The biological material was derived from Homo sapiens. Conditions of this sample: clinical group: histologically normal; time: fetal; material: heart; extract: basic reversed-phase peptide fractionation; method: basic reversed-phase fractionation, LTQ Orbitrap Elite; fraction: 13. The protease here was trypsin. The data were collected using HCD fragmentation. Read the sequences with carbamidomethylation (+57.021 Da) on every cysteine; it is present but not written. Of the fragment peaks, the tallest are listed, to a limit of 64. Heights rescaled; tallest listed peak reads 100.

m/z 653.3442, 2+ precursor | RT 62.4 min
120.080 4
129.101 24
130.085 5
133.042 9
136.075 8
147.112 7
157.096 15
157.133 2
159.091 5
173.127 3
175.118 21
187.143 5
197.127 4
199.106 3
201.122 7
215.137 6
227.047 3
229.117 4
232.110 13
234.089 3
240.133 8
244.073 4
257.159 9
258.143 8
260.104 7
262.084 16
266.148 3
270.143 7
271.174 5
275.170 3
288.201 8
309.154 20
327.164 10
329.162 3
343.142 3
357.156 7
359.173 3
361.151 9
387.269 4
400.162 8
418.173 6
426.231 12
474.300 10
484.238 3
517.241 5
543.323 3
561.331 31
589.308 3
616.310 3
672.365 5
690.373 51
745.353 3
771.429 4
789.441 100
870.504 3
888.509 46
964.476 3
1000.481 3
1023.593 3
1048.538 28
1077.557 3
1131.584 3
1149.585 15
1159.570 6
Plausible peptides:
- (carb)-LTCVVESSVLR 99%
Elemental formula: C54H96N16O19S
Precursor mass error: -1.5 ppm
Matched intensity: 76%
Bond coverage: 10 of 10
From protein: Titin (TTN, Q8WZ42)
Position in protein: 33662-33672
Order not fixed by the main ion series: none
Matched peaks: [(129.101, "a1"), (133.042, "immonium C(cam)"), (157.096, "b1"), (175.118, "y1"), (201.122, "int VE-CO"), (229.117, "int VE"), (232.110, "int CV-CO"), (234.089, "int TC-CO"), (240.133, "b2-H2O"), (244.073, "int TC-H2O"), (258.143, "b2"), (260.104, "int CV"), (262.084, "int TC"), (271.174, "y2-NH3"), (288.201, "y2"), (343.142, "int TCV-H2O"), (359.173, "int CVV"), (361.151, "int TCV"), (387.269, "y3"), (400.162, "b3-H2O"), (418.173, "b3"), (474.300, "y4"), (517.241, "b4"), (543.323, "y5-H2O"), (561.331, "y5"), (616.310, "b5"), (672.365, "y6-H2O"), (690.373, "y6"), (745.353, "b6"), (771.429, "y7-H2O"), (789.441, "y7"), (870.504, "y8-H2O"), (888.509, "y8"), (1048.538, "y9"), (1149.585, "y10")]